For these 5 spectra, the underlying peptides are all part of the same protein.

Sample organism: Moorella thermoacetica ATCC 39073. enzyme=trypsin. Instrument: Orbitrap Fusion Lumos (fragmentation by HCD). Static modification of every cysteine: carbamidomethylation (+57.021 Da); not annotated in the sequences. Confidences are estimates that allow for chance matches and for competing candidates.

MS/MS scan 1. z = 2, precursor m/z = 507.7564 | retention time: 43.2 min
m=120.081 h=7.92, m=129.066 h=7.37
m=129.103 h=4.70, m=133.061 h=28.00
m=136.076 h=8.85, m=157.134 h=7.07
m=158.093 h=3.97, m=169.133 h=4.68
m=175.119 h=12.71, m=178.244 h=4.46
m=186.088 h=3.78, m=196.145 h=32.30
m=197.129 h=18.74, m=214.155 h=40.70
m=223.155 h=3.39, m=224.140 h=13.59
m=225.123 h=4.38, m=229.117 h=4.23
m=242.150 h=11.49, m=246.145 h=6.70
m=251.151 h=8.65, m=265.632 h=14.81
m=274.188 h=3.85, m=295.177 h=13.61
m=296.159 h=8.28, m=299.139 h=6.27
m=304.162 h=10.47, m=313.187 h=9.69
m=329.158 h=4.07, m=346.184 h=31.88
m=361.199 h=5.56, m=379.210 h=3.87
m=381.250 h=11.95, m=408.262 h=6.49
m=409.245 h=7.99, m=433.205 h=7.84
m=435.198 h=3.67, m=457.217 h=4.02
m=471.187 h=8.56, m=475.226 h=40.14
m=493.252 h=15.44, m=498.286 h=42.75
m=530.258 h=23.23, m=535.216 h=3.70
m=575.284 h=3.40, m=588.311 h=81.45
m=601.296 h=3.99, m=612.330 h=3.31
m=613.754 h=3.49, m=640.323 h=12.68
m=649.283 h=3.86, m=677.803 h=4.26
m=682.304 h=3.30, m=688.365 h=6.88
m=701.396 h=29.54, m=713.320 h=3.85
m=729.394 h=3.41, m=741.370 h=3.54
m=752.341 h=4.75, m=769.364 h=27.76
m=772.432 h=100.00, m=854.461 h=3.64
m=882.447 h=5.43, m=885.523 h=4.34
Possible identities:
1. HLQNFELN, 0.99
Identified fragments: 120.08 = imm. F, 133.06 = y1, 223.16 = a2, 229.12 = y2-NH3, 246.15 = y2, 251.15 = b2, 361.20 = b3-H2O, 379.21 = b3, 493.25 = b4, 612.33 = a5, 640.32 = b5, 741.37 = a6, 752.34 = b6-NH3, 769.36 = b6, 882.45 = b7

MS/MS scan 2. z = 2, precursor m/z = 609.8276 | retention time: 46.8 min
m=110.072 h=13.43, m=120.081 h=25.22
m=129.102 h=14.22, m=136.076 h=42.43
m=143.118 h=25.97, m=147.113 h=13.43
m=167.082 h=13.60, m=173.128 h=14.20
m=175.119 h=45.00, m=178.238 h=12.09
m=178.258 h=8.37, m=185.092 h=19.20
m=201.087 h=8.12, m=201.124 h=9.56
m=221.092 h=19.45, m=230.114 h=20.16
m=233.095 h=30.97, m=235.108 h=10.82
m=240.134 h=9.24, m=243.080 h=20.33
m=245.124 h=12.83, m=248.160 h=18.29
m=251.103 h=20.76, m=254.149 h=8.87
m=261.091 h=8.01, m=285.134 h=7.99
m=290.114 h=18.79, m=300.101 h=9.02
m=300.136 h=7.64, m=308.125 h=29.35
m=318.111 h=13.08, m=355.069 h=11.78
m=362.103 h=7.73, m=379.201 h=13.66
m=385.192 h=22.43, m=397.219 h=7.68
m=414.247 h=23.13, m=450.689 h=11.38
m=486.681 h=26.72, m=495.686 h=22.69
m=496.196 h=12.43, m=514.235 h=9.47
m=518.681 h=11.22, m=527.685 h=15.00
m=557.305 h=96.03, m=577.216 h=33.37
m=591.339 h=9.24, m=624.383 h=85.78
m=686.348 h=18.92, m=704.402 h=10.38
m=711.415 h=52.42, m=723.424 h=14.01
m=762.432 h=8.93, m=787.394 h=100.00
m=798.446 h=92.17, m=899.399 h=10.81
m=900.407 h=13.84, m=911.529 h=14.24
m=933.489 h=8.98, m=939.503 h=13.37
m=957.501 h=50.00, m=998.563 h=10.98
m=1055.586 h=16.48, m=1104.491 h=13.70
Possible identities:
1. YGSLSSPLPAAR, 0.99
Identified fragments: 136.08 = imm. Y, 175.12 = y1, 221.09 = b2, 240.13 = int PAA, 290.11 = b3-H2O, 308.13 = b3, 397.22 = y4-NH3, 414.25 = y4, 624.38 = y6, 711.42 = y7, 787.39 = b8-H2O, 798.45 = y8, 911.53 = y9, 998.56 = y10, 1055.59 = y11

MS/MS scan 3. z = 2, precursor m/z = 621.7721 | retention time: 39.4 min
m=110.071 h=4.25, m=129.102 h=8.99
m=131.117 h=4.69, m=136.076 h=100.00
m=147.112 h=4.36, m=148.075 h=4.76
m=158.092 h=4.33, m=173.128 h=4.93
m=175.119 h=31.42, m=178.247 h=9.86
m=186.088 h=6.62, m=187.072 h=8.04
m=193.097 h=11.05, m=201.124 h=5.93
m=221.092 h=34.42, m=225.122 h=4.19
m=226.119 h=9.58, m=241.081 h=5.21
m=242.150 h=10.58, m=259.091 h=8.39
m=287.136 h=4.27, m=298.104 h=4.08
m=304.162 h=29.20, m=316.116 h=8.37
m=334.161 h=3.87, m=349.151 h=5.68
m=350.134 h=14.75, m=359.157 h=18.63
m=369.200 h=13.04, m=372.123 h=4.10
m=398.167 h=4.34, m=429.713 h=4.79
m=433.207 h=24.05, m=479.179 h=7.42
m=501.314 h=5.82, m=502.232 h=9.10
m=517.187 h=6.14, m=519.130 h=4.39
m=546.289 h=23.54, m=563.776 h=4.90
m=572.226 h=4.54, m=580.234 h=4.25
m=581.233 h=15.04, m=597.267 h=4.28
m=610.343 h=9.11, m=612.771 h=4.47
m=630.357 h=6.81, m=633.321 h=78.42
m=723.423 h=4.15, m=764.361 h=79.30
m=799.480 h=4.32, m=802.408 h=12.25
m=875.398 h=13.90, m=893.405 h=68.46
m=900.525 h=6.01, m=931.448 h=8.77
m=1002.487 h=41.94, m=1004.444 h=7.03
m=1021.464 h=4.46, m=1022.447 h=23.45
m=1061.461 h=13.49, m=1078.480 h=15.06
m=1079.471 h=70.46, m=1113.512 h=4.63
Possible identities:
1. YGQ[+0.9840]EMSIEER, 0.95
Identified fragments: 136.08 = imm. Y, 158.09 = y1-NH3, 173.13 = int SI-CO, 175.12 = y1, 187.07 = int GQ[+0.9840], 193.10 = a2, 201.12 = int SI, 221.09 = b2, 241.08 = int Q[+0.9840]E-H2O, 259.09 = int Q[+0.9840]E, 287.14 = y2-NH3, 298.10 = int GQ[+0.9840]E-H2O, 304.16 = y2, 316.12 = int GQ[+0.9840]E, 350.13 = b3, 433.21 = y3, 479.18 = b4, 546.29 = y4, 612.77 = precursor-H2O²⁺, 633.32 = y5, 764.36 = y6, 875.40 = y7-H2O, 893.41 = y7, 1004.44 = y8-H2O, 1022.45 = y8, 1061.46 = y9-H2O, 1079.47 = y9

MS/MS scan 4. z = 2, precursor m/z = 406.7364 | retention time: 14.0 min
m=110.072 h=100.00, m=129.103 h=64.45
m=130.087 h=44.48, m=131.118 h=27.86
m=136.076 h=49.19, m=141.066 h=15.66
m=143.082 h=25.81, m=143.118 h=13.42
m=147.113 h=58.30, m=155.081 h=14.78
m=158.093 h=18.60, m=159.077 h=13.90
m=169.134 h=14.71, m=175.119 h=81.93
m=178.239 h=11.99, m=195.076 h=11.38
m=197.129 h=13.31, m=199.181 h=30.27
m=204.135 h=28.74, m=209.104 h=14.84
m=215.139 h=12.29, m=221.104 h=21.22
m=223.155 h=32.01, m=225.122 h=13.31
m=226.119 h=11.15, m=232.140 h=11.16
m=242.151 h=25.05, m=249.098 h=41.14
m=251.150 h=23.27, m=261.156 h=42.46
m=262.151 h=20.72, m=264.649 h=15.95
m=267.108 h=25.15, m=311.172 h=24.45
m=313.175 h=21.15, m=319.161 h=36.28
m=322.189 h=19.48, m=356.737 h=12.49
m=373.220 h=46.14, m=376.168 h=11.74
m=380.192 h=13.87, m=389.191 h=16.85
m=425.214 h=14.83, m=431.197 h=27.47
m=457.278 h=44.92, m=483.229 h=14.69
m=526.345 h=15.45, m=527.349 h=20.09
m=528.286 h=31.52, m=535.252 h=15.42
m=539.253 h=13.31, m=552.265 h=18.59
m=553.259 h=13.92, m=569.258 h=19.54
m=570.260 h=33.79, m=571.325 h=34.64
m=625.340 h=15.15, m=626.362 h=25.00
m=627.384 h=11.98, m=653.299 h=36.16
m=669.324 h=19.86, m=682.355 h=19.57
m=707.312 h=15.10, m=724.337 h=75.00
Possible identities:
1. LQNPVNK, 0.95
Identified fragments: 129.10 = y1-H2O, 130.09 = y1-NH3, 147.11 = y1, 225.12 = b2-NH3, 242.15 = b2, 261.16 = y2, 457.28 = y4, 571.33 = y5, 682.36 = y6-NH3

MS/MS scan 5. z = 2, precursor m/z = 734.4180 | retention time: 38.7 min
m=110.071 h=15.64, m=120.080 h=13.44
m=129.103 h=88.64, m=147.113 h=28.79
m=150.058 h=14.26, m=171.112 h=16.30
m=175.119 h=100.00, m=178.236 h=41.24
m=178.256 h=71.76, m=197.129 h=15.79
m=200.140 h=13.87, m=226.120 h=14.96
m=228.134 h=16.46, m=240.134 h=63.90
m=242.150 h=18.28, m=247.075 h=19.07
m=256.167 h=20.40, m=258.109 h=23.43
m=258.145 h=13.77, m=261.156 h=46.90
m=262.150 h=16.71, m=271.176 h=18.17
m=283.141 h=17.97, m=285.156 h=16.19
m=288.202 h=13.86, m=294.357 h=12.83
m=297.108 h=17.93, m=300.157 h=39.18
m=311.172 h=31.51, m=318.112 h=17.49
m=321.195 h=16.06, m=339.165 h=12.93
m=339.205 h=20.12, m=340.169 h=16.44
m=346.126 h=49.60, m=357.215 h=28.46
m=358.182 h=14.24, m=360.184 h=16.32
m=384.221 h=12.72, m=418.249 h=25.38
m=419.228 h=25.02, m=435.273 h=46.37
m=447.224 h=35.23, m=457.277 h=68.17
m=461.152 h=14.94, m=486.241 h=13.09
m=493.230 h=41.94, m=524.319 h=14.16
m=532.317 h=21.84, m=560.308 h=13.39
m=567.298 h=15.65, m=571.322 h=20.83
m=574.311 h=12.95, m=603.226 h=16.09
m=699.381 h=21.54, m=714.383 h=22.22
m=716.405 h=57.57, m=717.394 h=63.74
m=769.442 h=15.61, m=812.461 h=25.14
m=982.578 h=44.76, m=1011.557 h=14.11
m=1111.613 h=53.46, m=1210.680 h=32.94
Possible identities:
1. EKVEGLLQNPVNK, 0.90
Identified fragments: 129.10 = y1-H2O, 147.11 = y1, 240.13 = b2-H2O, 258.15 = b2, 261.16 = y2, 300.16 = int EGL, 311.17 = int NPV, 339.21 = b3-H2O, 357.22 = b3, 457.28 = y4, 571.32 = y5, 699.38 = y6, 769.44 = b7, 812.46 = y7, 982.58 = y9, 1011.56 = b9, 1111.61 = y10, 1210.68 = y11

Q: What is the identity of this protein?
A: Xylose isomerase (Moth_2026, Q2RGW7).

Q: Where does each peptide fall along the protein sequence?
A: HLQNFELN (19-26), YGQEMSIEER (47-56), YGSLSSPLPAAR (113-124), EKVEGLLQNPVNK (212-224), LQNPVNK (218-224).

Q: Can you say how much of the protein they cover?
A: Residues covered: 43; residues in the protein: 380; coverage: 11%.